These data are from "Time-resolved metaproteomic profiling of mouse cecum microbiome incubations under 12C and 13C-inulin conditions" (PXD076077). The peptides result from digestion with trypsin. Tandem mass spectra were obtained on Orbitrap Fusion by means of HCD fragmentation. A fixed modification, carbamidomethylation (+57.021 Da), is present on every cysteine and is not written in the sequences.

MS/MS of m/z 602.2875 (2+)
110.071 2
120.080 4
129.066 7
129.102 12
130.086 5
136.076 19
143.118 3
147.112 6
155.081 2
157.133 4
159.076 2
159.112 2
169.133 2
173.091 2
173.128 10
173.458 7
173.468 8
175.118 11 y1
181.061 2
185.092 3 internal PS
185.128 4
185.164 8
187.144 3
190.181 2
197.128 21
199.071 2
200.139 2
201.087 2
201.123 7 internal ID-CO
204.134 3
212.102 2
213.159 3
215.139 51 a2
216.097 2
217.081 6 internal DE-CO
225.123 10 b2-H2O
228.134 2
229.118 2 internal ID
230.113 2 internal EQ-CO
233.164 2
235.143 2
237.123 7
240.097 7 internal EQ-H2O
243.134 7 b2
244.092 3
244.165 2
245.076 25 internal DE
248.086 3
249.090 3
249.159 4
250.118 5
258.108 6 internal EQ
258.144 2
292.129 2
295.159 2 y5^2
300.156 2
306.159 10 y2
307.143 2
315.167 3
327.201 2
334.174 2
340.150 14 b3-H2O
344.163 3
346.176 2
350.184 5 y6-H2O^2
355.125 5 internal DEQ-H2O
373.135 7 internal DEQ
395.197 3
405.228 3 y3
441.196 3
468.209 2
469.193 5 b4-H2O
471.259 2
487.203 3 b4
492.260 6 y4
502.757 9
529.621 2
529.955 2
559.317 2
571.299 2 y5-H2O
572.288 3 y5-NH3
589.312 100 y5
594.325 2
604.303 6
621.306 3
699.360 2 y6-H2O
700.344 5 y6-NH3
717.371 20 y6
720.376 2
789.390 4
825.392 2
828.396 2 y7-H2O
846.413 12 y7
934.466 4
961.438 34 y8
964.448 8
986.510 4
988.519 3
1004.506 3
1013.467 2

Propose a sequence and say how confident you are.
EIDEQPSVMR, firm, 99%

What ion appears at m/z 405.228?
m/z 405.228 = y3; the last 3 residues (VMR), charge 1+.